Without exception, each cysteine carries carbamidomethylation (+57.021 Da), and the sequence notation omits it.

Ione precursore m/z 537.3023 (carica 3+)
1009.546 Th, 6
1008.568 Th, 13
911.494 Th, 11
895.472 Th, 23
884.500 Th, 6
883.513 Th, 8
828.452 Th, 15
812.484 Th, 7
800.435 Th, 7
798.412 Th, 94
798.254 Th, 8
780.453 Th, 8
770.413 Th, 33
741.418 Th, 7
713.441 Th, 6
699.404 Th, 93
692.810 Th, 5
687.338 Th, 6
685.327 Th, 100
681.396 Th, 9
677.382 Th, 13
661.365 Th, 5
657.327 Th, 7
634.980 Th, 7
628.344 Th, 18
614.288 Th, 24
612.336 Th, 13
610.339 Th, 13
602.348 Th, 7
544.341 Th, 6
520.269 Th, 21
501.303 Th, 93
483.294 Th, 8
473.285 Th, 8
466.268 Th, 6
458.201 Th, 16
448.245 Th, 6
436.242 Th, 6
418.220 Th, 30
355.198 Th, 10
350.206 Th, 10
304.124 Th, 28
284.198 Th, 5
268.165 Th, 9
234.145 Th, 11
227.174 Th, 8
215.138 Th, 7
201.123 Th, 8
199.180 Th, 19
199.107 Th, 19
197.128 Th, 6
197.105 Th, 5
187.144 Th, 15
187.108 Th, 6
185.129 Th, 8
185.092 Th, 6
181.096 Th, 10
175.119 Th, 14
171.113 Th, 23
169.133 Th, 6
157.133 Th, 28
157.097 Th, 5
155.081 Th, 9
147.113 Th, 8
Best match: RGEDVGALLPTPGLSK (99%)
PTMs: none
Elemental formula: C70H120N20O23
Intensity explained: 66%
Bonds covered: 9 of 15
From protein: IgG receptor FcRn large subunit p51 (FCGRT, F6R592)
Precursor neutral mass: 1608.885 Da
Stretches of unproven order: R1-D4, V5-G6, P12-L14
Peak labels: 147.113 y1, 155.081 int PG, 157.097 int VG, 157.133 int AL-CO, 171.113 int GL, 181.096 int PT-H2O, 185.129 int AL, 197.105 b2-NH3, 199.107 int PT, 199.180 int LL-CO, 201.123 int LS, 227.174 int LL, 234.145 y2, 268.165 int PGL, 350.206 y7++, 355.198 int PGLS, 458.201 b4, 466.268 int PTPGL, 483.294 y5-H2O, 501.303 y5, 602.348 y6, 614.288 b6, 657.327 a7, 681.396 y7-H2O, 685.327 b7, 699.404 y7, 770.413 a8, 798.412 b8, 812.484 y8, 911.494 b9

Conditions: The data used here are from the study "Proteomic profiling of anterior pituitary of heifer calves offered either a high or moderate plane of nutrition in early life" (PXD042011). The sample was obtained from Bos taurus. Sample details: material: anterior pituitary; time: 21 weeks of age. The proteins had been digested by trypsin. Spectra were recorded on Q Exactive HF using HCD fragmentation.